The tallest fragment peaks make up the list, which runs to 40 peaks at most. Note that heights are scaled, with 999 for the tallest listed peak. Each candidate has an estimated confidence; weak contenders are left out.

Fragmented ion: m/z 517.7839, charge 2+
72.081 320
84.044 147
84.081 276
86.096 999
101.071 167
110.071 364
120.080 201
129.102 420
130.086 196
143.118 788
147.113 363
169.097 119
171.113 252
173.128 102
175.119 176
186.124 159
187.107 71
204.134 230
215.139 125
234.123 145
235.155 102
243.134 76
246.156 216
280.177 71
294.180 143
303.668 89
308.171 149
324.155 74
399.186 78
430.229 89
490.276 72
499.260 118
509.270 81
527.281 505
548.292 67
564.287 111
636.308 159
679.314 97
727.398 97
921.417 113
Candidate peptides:
1. (cam)-IHSLPPEGK (confidence 75%)
2. IH(cam)SLPPEGK (confidence 10%)
Positional isomers that this scan does not fully resolve.
Neutral mass: 1033.553 Da
Peak labels under the best match: immonium E-H2O (84.04); immonium K-NH3 (84.08); immonium L/I (86.10); immonium H (110.07); y1-H2O (129.10); y1-NH3 (130.09); a1 (143.12); y1 (147.11); b1 (171.11); y2-H2O (186.12); y2-NH3 (187.11); y2 (204.13); a2 (280.18); b2 (308.17); int(PPE) (324.16); y4 (430.23); b4-H2O (490.28); precursor-NH3++ (509.27); y5 (527.28); y7 (727.40)

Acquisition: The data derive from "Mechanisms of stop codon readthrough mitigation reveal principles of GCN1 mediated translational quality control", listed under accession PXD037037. The study covers Caenorhabditis elegans and Homo sapiens. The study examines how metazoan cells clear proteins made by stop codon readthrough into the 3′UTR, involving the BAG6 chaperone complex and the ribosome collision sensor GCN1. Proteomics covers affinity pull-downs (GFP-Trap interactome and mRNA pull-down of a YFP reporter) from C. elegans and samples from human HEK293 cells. Digestion protease: trypsin. How were the spectra acquired? On Q Exactive HF, using HCD.